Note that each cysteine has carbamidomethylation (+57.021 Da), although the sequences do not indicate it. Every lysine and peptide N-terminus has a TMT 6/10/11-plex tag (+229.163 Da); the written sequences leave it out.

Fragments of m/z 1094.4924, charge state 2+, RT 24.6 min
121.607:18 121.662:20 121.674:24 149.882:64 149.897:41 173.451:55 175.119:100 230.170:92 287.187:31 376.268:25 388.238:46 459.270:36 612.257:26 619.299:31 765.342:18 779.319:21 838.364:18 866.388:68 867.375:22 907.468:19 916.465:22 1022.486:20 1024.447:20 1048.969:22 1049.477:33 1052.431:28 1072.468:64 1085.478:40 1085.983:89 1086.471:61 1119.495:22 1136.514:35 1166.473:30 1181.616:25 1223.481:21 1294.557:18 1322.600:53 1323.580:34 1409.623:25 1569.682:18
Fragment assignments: 175.119 -> y1 +R; 765.342 -> y6; 866.388 -> y7 +T; 1022.486 -> y9 +GV; 1136.514 -> y10 +N; 1322.600 -> y11 +W; 1409.623 -> y12 +S; 1569.682 -> y13 +C; 287.187 -> b1 +G; 388.238 -> b2 +T; 459.270 -> b3 +A; 619.299 -> b4 +C; 779.319 -> b5 +C; 1052.431 -> b7 +SW; 1166.473 -> b8 +N; 1223.481 -> b9 +G; 1119.495 -> y10-NH3; 1085.478 -> parent-H2O^2; 1085.983 -> parent-NH3^2
Possible identities:
- GTACCSWNGVTCLTTDR (prob. 0.99)
Mods: only the fixed ones
Error: -0.3 ppm
Share of listed intensity explained: 50%
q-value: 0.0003
Neutral mass: 2186.970 Da

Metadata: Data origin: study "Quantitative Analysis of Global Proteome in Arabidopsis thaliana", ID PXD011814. Species sampled: Arabidopsis thaliana. Experimental condition: material: seedling. Proteins were subjected to digestion with trypsin. Spectra were recorded on Q Exactive using HCD fragmentation.